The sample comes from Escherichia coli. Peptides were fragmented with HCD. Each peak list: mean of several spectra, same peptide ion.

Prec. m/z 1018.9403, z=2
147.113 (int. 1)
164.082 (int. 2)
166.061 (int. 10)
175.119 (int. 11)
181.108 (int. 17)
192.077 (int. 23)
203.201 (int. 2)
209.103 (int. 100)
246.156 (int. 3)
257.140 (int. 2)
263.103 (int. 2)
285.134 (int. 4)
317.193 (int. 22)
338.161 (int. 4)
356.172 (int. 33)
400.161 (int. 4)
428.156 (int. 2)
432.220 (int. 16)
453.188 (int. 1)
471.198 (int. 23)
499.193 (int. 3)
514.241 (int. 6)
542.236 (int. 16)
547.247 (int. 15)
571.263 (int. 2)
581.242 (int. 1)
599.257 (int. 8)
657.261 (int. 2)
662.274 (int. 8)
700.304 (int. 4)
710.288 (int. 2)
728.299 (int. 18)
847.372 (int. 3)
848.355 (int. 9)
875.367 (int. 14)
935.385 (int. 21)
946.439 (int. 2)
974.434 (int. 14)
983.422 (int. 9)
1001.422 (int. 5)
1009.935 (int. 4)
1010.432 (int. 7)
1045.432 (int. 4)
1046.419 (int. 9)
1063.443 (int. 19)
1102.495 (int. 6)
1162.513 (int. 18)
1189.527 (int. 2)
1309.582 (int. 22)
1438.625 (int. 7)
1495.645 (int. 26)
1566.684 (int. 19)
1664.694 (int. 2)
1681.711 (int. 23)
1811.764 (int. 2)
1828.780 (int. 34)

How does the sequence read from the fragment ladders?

The precursor is at m/z 1018.9403, its charge is 2+, and its neutral mass is 2035.866 Da.

y fragments, read from the C-terminus, starting with one water and one proton (19.018):
y1 175.119: +156.101 = R
y2 246.156: +71.037 = A
y3 317.193: +71.037 = A
y4 432.220: +115.027 = D
y5 547.247: +115.027 = D
y6 662.274: +115.027 = D
y7 848.355: +186.081 = W
y8 935.385: +87.030 = S
y9 1063.443: +128.058 = Q
y10 1162.513: +99.070 = V
y11 1309.582: +147.069 = F
y12 1438.625: +129.043 = E
y13 1495.645: +57.020 = G
y14 1566.684: +71.039 = A
y15 1681.711: +115.027 = D
y16 1828.780: +147.069 = F
Taking the last y ion from MH+ leaves 208.09 = a gap that may be A + H (this step gives no order)

Starting from a proton (1.007), the b series reads from the N-terminus:
b2 209.103: +208.096 = a gap that may be A + H (this step gives no order)
b3 356.172: +147.069 = F
b4 471.198: +115.026 = D
b5 542.236: +71.038 = A
b6 599.257: +57.021 = G
b7 728.299: +129.042 = E
b8 875.367: +147.068 = F
b9 974.434: +99.067 = V
b10 1102.495: +128.061 = Q
b11 1189.527: +87.032 = S

These singly charged ions give only part of the sequence: [208.096 Da]FDAGEFVQSWDDDAAR.

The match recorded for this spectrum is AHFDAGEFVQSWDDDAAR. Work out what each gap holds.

AH weighs 208.096, for the gap of 208.096.
The peptide's calculated mass is 2035.866 Da.

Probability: 0.99
Annotated peaks: 175.119 = y1 | 181.108 = a2 | 209.103 = b2 | 246.156 = y2 | 257.140 = internal-HF-28 | 263.103 = internal-FD | 285.134 = internal-HF | 317.193 = y3 | 338.161 = b3-18 | 356.172 = b3 | 400.161 = internal-HFD | 432.220 = y4 | 453.188 = b4-18 | 471.198 = b4 | 514.241 = a5 | 542.236 = b5 | 547.247 = y5 | 571.263 = a6 | 581.242 = b6-18 | 599.257 = b6 | 662.274 = y6 | 700.304 = a7 | 710.288 = b7-18 | 728.299 = b7 | 847.372 = a8 | 848.355 = y7 | 875.367 = b8 | 935.385 = y8 | 946.439 = a9 | 974.434 = b9 | 983.422 = y17(2+) | 1009.935 = precursor-18(2+) | 1010.432 = precursor-17(2+) | 1045.432 = y9-18 | 1046.419 = y9-17 | 1063.443 = y9 | 1102.495 = b10 | 1162.513 = y10 | 1189.527 = b11 | 1309.582 = y11 | 1438.625 = y12 | 1495.645 = y13 | 1566.684 = y14 | 1664.694 = y15-17 | 1681.711 = y15 | 1811.764 = y16-17 | 1828.780 = y16